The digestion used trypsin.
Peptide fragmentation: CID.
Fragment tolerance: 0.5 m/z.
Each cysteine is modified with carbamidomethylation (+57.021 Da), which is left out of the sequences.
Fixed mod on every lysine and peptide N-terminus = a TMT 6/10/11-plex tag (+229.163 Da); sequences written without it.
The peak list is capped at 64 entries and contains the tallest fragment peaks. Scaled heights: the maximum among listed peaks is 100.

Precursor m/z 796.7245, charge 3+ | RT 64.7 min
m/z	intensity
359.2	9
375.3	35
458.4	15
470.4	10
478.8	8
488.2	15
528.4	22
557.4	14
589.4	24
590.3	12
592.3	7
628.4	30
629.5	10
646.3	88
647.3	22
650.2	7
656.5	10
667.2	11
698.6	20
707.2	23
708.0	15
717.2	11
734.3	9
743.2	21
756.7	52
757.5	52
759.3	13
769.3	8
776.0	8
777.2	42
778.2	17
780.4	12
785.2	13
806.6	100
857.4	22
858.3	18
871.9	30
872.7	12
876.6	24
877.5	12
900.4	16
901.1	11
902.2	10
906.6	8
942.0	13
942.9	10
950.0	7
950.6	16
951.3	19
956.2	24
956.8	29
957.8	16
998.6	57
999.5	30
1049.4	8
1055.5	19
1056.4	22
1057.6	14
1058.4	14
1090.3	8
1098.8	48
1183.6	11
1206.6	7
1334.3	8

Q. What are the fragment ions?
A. y3 +TVR 375.3, y5 +TL 589.4, y6 +G 646.3, y7 +M 777.2, y12^2 667.2, y13^2 +V 717.2, b5 857.4, b6^2 +V 478.8, b7 +V 1055.5, b8 +Q 1183.6, b8^2 592.3, b9^2 +D 650.2, b10^2 +D 707.2, b11^2 +V 756.7, b12^2 +V 806.6, b13^2 +M 871.9, b14^2 +G 900.4, b15^2 +T 951.3, y4-H2O 470.4, y6-H2O 628.4, b15-H2O^2 942.0, b16-H2O^2 998.6, b18-H2O^2 1098.8, y4 or y9^2 488.2, y8 or y16^2 876.6, y5 M+1 590.3, y6-H2O M+1 629.5, y6 M+1 647.3, y7 M+1 778.2

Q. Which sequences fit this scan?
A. CCSGYVVQDDVVMGTLTVR, probability 0.99

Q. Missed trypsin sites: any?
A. None.

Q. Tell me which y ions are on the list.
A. y3, y5, y6, y7, y12 and y13.

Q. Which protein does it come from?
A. Broad substrate specificity ATP-binding cassette transporter ABCG2 (Abcg2, Q7TMS5, Mus musculus), residues 118 to 136.